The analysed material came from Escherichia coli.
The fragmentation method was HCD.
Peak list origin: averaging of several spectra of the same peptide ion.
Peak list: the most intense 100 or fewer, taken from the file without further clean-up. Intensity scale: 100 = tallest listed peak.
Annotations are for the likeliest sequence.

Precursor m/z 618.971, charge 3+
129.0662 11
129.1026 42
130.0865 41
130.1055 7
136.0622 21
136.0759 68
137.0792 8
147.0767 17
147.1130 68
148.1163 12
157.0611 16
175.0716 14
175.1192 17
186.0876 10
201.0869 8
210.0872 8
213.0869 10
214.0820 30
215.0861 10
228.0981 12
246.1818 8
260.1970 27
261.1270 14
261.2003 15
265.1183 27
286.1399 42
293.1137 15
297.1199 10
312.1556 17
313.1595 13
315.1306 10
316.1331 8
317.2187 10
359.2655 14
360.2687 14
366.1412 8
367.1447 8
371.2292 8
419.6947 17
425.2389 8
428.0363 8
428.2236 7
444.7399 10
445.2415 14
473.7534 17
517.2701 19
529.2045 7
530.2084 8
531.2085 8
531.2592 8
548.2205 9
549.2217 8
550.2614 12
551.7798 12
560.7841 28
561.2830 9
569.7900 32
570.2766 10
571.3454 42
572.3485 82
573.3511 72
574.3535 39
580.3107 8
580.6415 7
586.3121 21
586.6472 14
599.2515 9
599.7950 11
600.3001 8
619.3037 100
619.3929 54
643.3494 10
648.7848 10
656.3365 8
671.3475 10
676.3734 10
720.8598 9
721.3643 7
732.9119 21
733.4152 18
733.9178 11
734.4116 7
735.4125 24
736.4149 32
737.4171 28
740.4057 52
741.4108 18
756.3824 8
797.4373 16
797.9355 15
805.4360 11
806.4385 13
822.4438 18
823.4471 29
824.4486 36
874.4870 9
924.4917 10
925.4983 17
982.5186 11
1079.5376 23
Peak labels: y1 at 147.1130; y2 at 246.1818; y3 at 317.2187; y8 at 874.4870; b2 at 293.1137; b9²⁺ at 599.2515; b10²⁺ at 648.7848; y1-H2O at 129.1026; y1-NH3 at 130.0865; a2 at 265.1183; precursor-H3PO4³⁺ at 586.3121; imm(Y) at 136.0759; y1-H2O iso1 at 130.1055; imm(Y) iso1 at 137.0792; y1 iso1 at 148.1163; precursor-H3PO4³⁺ iso1 at 586.6472
Ranked matches:
1. YELTRTH[Phospho]SEVLEAVK (0.99)
PTMs: phosphorylation on H7; Formula: C78H128N21O29P; Monoisotopic mass: 1853.8924 Da; Order taken from the database: Y1-E2, L3-H7, S8-E9, L11-E12